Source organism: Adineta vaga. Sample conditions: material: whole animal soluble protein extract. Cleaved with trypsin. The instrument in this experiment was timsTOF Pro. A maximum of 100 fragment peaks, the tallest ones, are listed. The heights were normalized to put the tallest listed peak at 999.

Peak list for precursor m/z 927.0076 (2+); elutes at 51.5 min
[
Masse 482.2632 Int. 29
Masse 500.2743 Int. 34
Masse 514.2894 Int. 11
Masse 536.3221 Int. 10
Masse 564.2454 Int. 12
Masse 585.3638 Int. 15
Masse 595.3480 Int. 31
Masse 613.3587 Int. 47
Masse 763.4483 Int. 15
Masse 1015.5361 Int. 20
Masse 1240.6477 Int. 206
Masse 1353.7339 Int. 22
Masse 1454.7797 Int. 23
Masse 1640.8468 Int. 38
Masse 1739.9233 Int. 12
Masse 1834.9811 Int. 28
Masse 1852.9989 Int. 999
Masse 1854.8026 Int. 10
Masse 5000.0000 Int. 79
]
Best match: IVGETIPGAHDQVIFTR, probability 0.99
Modified residues: none; Formula: C83H133N23O25
Marked peaks: 482.2632 -> b5-H2O; 500.2743 -> b5; 536.3221 -> y4; 585.3638 -> a6; 595.3480 -> b6-H2O; 613.3587 -> b6; 763.4483 -> y6; 1015.5361 -> y8; 1240.6477 -> y11; 1353.7339 -> y12; 1454.7797 -> y13; 1640.8468 -> y15; 1739.9233 -> y16; 1852.9989 -> precursor